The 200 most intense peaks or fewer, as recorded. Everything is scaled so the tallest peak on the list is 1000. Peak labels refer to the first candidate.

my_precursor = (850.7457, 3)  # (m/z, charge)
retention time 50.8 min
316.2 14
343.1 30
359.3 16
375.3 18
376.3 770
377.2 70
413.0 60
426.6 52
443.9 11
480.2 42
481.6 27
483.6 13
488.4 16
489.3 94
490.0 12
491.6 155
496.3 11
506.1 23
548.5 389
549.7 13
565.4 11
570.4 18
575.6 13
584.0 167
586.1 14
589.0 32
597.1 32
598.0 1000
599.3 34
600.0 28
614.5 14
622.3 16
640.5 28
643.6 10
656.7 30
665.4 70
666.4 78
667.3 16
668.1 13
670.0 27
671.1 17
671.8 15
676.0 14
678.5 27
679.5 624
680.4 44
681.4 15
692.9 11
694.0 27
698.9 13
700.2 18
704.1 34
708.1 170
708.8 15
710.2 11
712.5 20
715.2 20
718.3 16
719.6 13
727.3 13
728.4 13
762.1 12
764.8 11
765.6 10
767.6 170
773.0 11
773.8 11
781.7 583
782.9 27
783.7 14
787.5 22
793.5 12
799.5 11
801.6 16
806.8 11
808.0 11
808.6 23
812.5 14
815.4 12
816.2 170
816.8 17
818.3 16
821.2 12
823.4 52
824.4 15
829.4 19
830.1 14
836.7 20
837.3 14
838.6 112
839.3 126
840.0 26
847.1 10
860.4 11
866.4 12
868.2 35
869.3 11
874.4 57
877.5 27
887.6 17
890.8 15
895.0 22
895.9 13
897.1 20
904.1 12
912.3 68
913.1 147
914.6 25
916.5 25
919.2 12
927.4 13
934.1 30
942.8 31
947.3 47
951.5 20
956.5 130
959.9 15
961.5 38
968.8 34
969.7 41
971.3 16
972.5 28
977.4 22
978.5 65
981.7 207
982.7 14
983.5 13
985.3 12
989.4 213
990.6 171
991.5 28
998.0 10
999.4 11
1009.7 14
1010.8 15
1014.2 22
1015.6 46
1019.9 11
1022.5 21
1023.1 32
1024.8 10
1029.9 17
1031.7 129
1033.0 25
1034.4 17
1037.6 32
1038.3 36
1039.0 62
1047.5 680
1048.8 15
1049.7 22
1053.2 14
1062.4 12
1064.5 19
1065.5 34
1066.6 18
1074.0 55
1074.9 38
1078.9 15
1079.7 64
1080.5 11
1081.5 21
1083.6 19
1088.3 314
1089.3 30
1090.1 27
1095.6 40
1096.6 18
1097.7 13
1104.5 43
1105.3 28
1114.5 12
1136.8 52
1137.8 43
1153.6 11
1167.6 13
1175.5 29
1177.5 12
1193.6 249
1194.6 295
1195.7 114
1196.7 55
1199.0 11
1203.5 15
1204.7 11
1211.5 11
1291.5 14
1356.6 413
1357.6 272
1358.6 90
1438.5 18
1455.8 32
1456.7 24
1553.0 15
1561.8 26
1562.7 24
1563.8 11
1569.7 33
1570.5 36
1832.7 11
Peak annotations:
y1 +K(tmt)	376.3
y2 +I	489.3
y3 +C(triox)	640.5
y5 +M(ox)S	874.4
y6 +D	989.4
y8 +GF	1193.6
y9 +Y	1356.6
y10 +V	1455.8
y11 +N	1569.7
y15^2+	1104.5
b3 +(tmt)-IHW	666.4
b5 +WE	981.7
b5^2+	491.6
b6^2+ +N	548.5
b7 +V	1194.6
b8^2+ +Y	679.5
b9^2+ +G	708.1
b10 +F	1561.8
b10^2+	781.7
b11^2+ +D	839.3
b14^2+ +M(ox)SC(triox)	1031.7
b15^2+ +I	1088.3
y8-H2O	1175.5
y1 13C	377.2
b3 13C	667.3
b5 13C	982.7
y6 13C	990.6
b7 13C	1195.7
y10 13C	1456.7
b10 13C	1562.7
y11 13C	1570.5
Likeliest peptide: (tmt)-IHWWENVYGFDM(ox)SC(triox)IK(tmt)
Match probability: 90%
Modified residues: a TMT 6/10/11-plex tag on the N-terminus, oxidation on M12, trioxidation on C14 and a TMT 6/10/11-plex tag on K16
Molecular formula: C111[13C]8H170N24[15N]2O32S2
Monoisotopic mass: 2549.2125 Da
Intensity explained: 46%
Cleavages seen: 12 of 15
Neutral mass: 2549.215 Da

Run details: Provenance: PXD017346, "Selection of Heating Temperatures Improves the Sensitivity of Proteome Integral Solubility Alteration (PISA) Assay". Sample organism: Homo sapiens. The study evaluates how the choice of heating temperatures affects the sensitivity of the proteome integral solubility alteration (PISA) thermal shift assay. Human cell line lysate was treated with a ligand (here 10 mM NAD) or control, heated at selected temperatures (52 and 54 °C), and the soluble fractions were compared by TMT-based quantitative proteomics. Recorded for this sample: material: cell line lysate. The peptides result from digestion with trypsin. Fragmentation by CID; spectra measured on Orbitrap Fusion. Fragment tolerance: 0.5 m/z.